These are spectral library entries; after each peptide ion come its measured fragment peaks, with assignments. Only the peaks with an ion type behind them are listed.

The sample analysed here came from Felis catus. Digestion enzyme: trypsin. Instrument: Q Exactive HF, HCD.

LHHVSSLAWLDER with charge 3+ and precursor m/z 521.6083
84.045	13	immonium E-H2O
86.097	100	immonium L/I
102.055	13	immonium E
110.072	38	immonium H
158.093	5	y1-NH3
159.092	36	immonium W
173.128	5	internal SL-CO
175.119	25	y1
201.124	3	internal SL
209.139	3	internal HV-CO
223.156	5	a2
237.135	7	internal HV
251.150	10	b2
258.123	3	y4-NH3++
304.162	39	y2
370.198	4	b3-H2O
388.209	11	b3
419.188	9	y3
487.280	3	b4
532.274	11	y4
718.352	12	y5
789.395	6	y6
Match confidence: confident

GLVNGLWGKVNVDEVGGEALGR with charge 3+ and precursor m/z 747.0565
143.118	97	a2
158.092	20	y1-NH3
159.092	72	immonium W
171.113	72	b2
175.119	100	y1
214.119	20	internal VGG
232.141	14	y2
242.150	14	internal ALG
270.181	12	b3
286.140	35	internal EVG
416.260	21	y4
602.330	20	y6
659.348	74	y7
758.418	26	y8
869.445	13	y9-H2O
887.460	19	y9
1002.494	32	y10
1215.599	18	y12
1314.665	15	y13
Match confidence: confident

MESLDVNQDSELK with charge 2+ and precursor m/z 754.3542
104.053	71	immonium M
129.102	28	y1-H2O
130.087	15	y1-NH3
147.113	27	y1
173.128	52	internal SL-CO
199.072	13	internal ES-H2O
201.122	25	internal SL
217.082	8	internal ES
229.119	6	internal LD
233.096	100	a2
243.110	17	internal NQ
260.197	19	y2
261.090	93	b2
316.151	29	internal SLD
330.111	38	b3-H2O
348.122	46	b3
358.136	7	internal NQD
476.272	32	y4
591.295	23	y5
719.363	13	y6
816.377	7	y7-NH3
833.402	45	y7
932.462	27	y8
1047.497	47	y9
1160.570	7	y10
1247.617	27	y11
1376.633	5	y12
Match confidence: confident